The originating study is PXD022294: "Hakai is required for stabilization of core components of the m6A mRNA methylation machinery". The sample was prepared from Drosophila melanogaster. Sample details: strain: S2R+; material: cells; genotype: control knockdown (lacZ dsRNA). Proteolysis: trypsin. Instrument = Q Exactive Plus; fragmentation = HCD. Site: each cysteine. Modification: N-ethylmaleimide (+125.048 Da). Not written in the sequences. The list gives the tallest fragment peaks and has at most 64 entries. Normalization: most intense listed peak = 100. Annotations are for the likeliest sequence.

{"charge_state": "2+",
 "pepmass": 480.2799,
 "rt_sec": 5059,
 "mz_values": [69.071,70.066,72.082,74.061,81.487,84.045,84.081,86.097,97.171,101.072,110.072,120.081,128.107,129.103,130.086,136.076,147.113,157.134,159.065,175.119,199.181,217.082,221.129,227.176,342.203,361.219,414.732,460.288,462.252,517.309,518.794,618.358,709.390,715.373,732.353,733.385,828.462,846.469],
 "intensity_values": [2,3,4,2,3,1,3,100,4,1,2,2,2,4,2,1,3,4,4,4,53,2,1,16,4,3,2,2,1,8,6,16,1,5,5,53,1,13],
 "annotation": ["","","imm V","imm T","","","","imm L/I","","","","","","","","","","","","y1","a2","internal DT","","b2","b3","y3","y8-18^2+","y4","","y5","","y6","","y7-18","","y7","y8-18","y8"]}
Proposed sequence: ILDTGVSVR, 99%
Modifications: none | Molecular formula: C41H74N12O14 | Calculated mass: 958.5447 Da | Intensity explained: 84% | Cleavages seen: 7 of 8 | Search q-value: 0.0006 | Measured neutral mass: 958.545 Da